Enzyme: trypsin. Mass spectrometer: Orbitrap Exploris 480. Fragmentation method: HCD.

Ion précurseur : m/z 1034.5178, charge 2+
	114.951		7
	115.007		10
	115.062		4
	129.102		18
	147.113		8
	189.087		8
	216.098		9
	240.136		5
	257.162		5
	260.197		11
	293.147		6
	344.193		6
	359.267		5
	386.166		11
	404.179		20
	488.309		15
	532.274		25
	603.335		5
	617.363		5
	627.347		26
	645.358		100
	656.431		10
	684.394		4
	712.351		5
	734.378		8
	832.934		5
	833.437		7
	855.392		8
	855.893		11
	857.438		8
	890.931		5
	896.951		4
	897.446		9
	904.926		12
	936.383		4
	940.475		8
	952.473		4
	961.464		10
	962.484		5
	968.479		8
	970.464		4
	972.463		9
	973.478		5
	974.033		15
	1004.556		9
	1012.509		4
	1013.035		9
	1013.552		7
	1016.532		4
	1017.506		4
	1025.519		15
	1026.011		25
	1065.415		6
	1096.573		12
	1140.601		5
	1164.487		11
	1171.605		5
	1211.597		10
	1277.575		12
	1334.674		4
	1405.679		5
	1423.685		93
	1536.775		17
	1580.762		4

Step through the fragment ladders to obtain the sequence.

The precursor at m/z 1034.5178, charge 2+, has a neutral mass of 2067.021 Da.

y ions, from the C-terminus, starting at water plus a proton (19.018):
y1 147.113: +128.095 = K
y2 260.197: +113.084 = L/I
y3 359.267: +99.070 = V
y4 488.309: +129.042 = E
y5 603.335: +115.026 = D
y6 734.378: +131.043 = M
y7 897.446: +163.068 = Y
y8 968.479: +71.033 = A
y9 1096.573: +128.094 = K
y10 1211.597: +115.024 = D
y12 1423.685: +212.088 = a mass that would fit D + P
y13 1536.775: +113.090 = L/I
What remains between the final y ion and the whole peptide (MH+)? 531.25 = a gap (residues unknown)

b ladder as read from the N-terminus, with a proton (1.007) as the base:
b2 189.087: +188.080 = a mass that would fit G + M, or S + T
b4 404.179: +215.092 = a mass that would fit N + T, or Q + S
b5 532.274: +128.095 = K
b6 645.358: +113.084 = L/I
b8 857.438: +212.080 = a mass that would fit D + P
b9 972.463: +115.025 = D
b11 1171.605: +199.142 = a mass that would fit A + K
b12 1334.674: +163.069 = Y

Together the steps give (188.080 Da)(215.092 Da)KL(212.080 Da)DKAYMDEVLK, with each open stretch written as its mass. I and L are not distinguished.

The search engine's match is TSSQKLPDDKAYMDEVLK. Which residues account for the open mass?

TS weighs 188.080, for the gap of 188.080.
SQ weighs 215.091, for the gap of 215.092.
PD weighs 212.080, for the gap of 212.080.
The peptide's calculated mass is 2067.019 Da.

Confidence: 99%
Fragment matches: 645.358 -> b6; 1423.685 -> y12; 627.347 -> b6-H2O; 1026.011 -> parent-NH3++; 532.274 -> b5; 404.179 -> b4; 129.102 -> y1-H2O; 1536.775 -> y13; 1025.519 -> parent-H2O++; 488.309 -> y4; 904.926 -> b16++; 1096.573 -> y9; 855.893 -> b15++ isotope; 260.197 -> y2; 386.166 -> b4-H2O; 961.464 -> b17++; 1211.597 -> y10; 972.463 -> b9; 897.446 -> y7; 216.098 -> int. SQ; 189.087 -> b2; 857.438 -> b8; 147.113 -> y1; 734.378 -> y6; 940.475 -> y16++; 855.392 -> b15++; 968.479 -> y8; 833.437 -> y14++ isotope; 344.193 -> int. SQK; 832.934 -> y14++; 359.267 -> y3; 617.363 -> a6; 603.335 -> y5; 1405.679 -> y12-H2O; 1171.605 -> b11; 712.351 -> y12++; 257.162 -> int. QK; 1334.674 -> b12; 896.951 -> y15++; 952.473 -> b17-H2O++